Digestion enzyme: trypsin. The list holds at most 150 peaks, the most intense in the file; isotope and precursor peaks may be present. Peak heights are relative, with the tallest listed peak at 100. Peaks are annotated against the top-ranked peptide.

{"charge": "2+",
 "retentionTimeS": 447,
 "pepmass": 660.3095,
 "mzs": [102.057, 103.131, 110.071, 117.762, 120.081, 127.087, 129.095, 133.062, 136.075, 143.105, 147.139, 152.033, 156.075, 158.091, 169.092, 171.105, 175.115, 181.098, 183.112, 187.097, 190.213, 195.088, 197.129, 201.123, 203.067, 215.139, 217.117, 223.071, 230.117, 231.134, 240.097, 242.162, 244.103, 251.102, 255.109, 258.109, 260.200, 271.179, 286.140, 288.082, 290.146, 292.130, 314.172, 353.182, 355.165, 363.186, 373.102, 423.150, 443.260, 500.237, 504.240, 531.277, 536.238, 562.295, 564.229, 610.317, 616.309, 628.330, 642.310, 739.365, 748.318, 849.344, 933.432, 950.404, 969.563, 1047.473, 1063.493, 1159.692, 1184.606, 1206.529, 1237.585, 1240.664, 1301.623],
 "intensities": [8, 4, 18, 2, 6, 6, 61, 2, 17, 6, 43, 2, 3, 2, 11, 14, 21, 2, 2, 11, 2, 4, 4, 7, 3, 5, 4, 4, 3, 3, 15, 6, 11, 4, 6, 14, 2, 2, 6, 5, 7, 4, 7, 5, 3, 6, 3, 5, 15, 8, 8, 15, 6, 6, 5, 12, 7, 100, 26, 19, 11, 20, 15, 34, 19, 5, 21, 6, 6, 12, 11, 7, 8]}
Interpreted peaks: 363.186 (y3), 531.277 (y5), 628.330 (y6), 1206.529 (y11), 286.140 (b3), 564.229 (b5), 610.317 (y6-18), 739.365 (y7-17), 536.238 (a5), 288.082 (internal GDD), 353.182 (internal PPAS), 136.075 (imm. Y)
Leading candidate: LGDDYQPPASEK, 0.99
Chemical formula: C57H86N14O22; Monoisotopic mass: 1318.6041 Da; Matched intensity: 26%; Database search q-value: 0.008; Observed mass: 1318.604 Da